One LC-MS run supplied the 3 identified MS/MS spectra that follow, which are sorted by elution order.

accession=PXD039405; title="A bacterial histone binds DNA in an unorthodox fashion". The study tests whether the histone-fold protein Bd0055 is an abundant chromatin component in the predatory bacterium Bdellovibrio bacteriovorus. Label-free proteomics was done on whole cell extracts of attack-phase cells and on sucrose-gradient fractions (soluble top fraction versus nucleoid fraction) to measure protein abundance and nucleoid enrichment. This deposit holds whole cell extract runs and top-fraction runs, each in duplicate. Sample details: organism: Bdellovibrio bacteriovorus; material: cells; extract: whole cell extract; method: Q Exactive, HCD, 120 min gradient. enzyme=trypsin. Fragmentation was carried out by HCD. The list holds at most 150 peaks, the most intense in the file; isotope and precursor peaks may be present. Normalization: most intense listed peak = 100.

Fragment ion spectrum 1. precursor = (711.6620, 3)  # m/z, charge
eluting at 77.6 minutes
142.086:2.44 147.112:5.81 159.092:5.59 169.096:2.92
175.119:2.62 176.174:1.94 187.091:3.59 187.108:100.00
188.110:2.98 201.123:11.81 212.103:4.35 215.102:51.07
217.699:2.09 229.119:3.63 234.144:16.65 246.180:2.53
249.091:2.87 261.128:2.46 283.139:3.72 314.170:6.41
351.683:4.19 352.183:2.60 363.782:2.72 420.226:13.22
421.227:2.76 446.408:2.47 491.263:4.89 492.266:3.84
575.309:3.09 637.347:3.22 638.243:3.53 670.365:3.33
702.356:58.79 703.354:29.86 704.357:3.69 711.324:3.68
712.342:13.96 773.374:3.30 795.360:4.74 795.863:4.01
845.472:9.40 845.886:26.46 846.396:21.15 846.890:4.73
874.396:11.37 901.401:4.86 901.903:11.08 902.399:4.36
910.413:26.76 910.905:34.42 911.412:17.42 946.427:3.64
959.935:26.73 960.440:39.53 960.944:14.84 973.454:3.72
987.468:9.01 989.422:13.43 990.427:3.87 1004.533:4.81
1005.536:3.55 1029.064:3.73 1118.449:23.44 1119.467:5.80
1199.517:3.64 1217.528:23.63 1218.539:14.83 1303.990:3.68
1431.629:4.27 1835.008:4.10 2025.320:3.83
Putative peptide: DVVETTRGEAEEDPNAWSK
Match probability: 0.99
Calculated monoisotopic mass: 2131.9658 Da
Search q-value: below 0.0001
Protein: Adventurous gliding motility protein S (B9G79_14315, A0A1Z3NB31)
Organism: Bdellovibrio bacteriovorus
Precursor neutral mass: 2131.964 Da
Stretches of unproven order: D1-V2, T6-E9, A10-E11, E12-D13, P14-N15
Peak identities:
* 147.112 = y1
* 159.092 = immonium W
* 187.108 = a2
* 188.110 = a2 isotope
* 201.123 = int VE-28
* 212.103 = int PN
* 215.102 = b2
* 229.119 = int VE
* 234.144 = y2
* 283.139 = int PNA
* 314.170 = b3
* 351.683 = y6(2+)
* 352.183 = y6(2+) isotope
* 420.226 = y3
* 421.227 = y3 isotope
* 491.263 = y4
* 702.356 = y6
* 703.354 = y6 isotope
* 704.357 = y6 2nd isotope
* 795.360 = y14(2+)
* 795.863 = y14(2+) isotope
* 845.886 = y15(2+)
* 901.401 = y16-18(2+)
* 901.903 = y16-17(2+)
* 902.399 = y16-17(2+) isotope
* 910.413 = y16(2+)
* 946.427 = y8
* 959.935 = y17(2+)
* 960.440 = y17(2+) isotope
* 960.944 = y17(2+) 2nd isotope
* 987.468 = b9
* 1431.629 = b13

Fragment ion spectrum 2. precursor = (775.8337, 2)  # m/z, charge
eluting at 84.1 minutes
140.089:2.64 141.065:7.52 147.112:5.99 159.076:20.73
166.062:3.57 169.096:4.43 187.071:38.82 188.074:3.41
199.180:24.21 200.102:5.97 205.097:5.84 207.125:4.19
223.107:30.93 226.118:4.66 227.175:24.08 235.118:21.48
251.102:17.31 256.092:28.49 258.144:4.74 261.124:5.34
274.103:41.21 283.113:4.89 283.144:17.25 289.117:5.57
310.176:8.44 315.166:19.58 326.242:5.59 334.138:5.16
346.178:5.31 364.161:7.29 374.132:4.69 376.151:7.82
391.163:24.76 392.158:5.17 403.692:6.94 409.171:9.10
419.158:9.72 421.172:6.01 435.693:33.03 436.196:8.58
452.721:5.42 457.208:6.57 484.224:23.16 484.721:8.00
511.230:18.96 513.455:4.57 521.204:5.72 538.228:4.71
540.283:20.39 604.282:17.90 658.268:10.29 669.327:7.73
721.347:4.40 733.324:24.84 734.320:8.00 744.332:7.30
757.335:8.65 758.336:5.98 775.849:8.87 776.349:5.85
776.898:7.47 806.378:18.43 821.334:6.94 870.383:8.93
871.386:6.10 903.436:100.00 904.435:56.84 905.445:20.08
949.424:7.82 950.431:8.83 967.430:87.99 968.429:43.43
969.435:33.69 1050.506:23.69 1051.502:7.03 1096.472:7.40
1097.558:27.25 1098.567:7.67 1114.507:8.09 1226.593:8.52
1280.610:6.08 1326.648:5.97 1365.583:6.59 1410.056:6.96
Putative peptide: GESYFPHEFM(+15.99)YK
Match probability: 0.99
Calculated monoisotopic mass: 1549.6548 Da
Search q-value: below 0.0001
Precursor neutral mass: 1549.653 Da
Stretches of unproven order: G1-E2
Peak identities:
* 147.112 = y1
* 159.076 = a2
* 187.071 = b2
* 188.074 = b2 isotope
* 256.092 = b3-18
* 274.103 = b3
* 310.176 = y2
* 364.161 = int PHE
* 403.692 = y6-64(2+)
* 419.158 = b4-18
* 435.693 = y6(2+)
* 436.196 = y6(2+) isotope
* 457.208 = y3
* 484.224 = y7(2+)
* 484.721 = y7(2+) isotope
* 511.230 = int FPHE
* 540.283 = y4-64
* 604.282 = y4
* 658.268 = int PHEFM(+15.99)
* 669.327 = y5-64
* 733.324 = y5
* 806.378 = y6-64
* 870.383 = y6
* 871.386 = y6 isotope
* 903.436 = y7-64
* 904.435 = y7-64 isotope
* 905.445 = y7-64 2nd isotope
* 949.424 = y7-18
* 950.431 = y7-18 isotope
* 967.430 = y7
* 968.429 = y7 isotope
* 969.435 = y7 2nd isotope
* 1050.506 = y8-64
* 1051.502 = y8-64 isotope
* 1096.472 = y8-18
* 1114.507 = y8

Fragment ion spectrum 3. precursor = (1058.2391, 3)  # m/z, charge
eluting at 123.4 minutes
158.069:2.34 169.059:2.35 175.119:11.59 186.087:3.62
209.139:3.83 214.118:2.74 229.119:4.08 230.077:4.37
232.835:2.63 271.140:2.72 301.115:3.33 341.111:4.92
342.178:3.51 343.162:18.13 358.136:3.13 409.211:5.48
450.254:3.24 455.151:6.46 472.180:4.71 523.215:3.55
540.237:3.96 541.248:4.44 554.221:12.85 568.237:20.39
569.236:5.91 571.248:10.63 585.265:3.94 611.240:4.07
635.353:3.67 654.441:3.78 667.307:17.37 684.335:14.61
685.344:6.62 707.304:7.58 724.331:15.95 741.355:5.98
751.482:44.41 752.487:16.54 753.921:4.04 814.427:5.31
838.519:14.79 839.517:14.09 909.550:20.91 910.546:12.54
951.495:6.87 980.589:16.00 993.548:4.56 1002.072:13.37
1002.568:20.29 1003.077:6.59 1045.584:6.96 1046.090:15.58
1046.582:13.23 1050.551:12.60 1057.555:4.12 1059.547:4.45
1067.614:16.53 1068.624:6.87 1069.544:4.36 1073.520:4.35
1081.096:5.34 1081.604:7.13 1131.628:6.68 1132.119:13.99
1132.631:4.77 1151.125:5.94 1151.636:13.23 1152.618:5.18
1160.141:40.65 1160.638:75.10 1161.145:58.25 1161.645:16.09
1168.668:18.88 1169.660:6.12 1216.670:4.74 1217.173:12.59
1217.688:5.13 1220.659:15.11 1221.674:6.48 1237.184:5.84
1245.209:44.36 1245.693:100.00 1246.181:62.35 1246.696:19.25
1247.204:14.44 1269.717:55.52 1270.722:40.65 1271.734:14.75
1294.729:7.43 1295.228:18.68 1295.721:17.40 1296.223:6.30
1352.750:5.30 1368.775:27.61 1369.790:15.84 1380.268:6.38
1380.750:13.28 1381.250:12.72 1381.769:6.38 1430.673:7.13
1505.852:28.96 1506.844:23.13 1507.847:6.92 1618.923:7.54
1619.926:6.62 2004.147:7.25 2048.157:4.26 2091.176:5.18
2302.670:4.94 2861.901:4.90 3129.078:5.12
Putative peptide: IDNAGNVGIGTASPSSLLHVTTSAASPPAVLVR
Match probability: 0.99
Calculated monoisotopic mass: 3171.6888 Da
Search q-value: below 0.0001
Protein: Cell wall surface anchor family protein (Bd1712, Q6MMC4)
Organism: Bdellovibrio bacteriovorus
Precursor neutral mass: 3171.695 Da
Stretches of unproven order: I1-D2, G5-N6, P14-L17, P28-V32
Peak identities:
* 175.119 = y1
* 186.087 = int NA
* 214.118 = int NV
* 229.119 = b2
* 230.077 = int DN
* 271.140 = int GNV
* 301.115 = int DNA
* 342.178 = int AGNV
* 343.162 = b3
* 358.136 = int DNAG
* 568.237 = b6-17
* 569.236 = b6-17 isotope
* 585.265 = b6
* 635.353 = y13(2+)
* 654.441 = y6
* 667.307 = b7-17
* 684.335 = b7
* 685.344 = b7 isotope
* 724.331 = b8-17
* 741.355 = b8
* 751.482 = y7
* 752.487 = y7 isotope
* 838.519 = y8
* 839.517 = y8 isotope
* 909.550 = y9
* 910.546 = y9 isotope
* 980.589 = y10
* 993.548 = y20-17(2+)
* 1002.072 = y20(2+)
* 1002.568 = y20(2+) isotope
* 1003.077 = y20(2+) 2nd isotope
* 1045.584 = y21(2+)
* 1046.090 = y21(2+) isotope
* 1067.614 = y11
* 1068.624 = y11 isotope
* 1081.096 = y22(2+)
* 1081.604 = y22(2+) isotope
* 1131.628 = y23(2+)
* 1151.125 = y24-18(2+)
* 1151.636 = y12-17
* 1160.141 = y24(2+)
* 1160.638 = y24(2+) isotope
* 1161.145 = y24(2+) 2nd isotope
* 1161.645 = y24(2+) 3rd isotope
* 1168.668 = y12
* 1216.670 = y25(2+)
* 1217.173 = y25(2+) isotope
* 1245.209 = y26(2+)
* 1269.717 = y13
* 1270.722 = y13 isotope
* 1271.734 = y13 2nd isotope
* 1294.729 = y27(2+)
* 1295.228 = y27(2+) isotope
* 1295.721 = y27(2+) 2nd isotope
* 1296.223 = y27(2+) 3rd isotope
* 1368.775 = y14
* 1380.268 = y29(2+)
* 1505.852 = y15
* 1506.844 = y15 isotope
* 1507.847 = y15 2nd isotope
* 1618.923 = y16
* 1619.926 = y16 isotope